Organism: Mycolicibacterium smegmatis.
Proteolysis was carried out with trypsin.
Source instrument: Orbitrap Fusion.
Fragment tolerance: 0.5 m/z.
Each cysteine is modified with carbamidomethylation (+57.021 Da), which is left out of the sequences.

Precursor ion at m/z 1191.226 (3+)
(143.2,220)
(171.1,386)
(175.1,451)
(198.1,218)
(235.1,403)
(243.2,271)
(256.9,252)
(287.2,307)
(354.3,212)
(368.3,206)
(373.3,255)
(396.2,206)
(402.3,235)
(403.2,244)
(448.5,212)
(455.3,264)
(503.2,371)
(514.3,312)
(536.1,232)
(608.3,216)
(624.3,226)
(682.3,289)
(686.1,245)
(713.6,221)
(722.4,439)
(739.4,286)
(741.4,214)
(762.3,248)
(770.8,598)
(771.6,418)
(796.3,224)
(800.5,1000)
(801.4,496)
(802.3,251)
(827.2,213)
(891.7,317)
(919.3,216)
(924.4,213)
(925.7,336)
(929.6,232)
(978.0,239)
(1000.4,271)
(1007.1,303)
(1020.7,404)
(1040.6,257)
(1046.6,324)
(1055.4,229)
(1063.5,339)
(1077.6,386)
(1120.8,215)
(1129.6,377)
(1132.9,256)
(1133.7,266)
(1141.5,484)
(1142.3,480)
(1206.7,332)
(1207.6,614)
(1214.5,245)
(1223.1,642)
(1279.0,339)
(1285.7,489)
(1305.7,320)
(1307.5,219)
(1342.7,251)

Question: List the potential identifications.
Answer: VATNQQGGPM[+15.9949]QYGVDNNGANPHVNYEPSITGGLR
ID confidence: almost certain

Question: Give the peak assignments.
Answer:
| m/z | ion |
|---|---|
| 175.1 | y1 |
| 402.3 | y4 |
| 503.2 | y5 |
| 800.5 | y8 |
| 929.6 | y9 |
| 1206.7 | y11 |
| 1305.7 | y12 |
| 891.7 | y17++ |
| 1063.5 | y20++ |
| 1141.5 | y22++ |
| 1223.1 | y23++ |
| 171.1 | b2 |
| 514.3 | b5 |
| 1000.4 | b10 |
| 924.4 | b18++ |
| 368.3 | b4-H2O |
| 624.3 | b6-H2O |
| 682.3 | b7-NH3 |
| 739.4 | b8-NH3 |
| 143.2 | a2 |
| 801.4 | y8 iso1 |

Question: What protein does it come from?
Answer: catalase (MSMEI_6071, I7GAC8), residues 379 to 412.

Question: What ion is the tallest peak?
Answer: That's y8 at m/z 800.5, in other words the last 8 residues (PSITGGLR), charge 1+.

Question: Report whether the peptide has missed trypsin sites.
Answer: None present.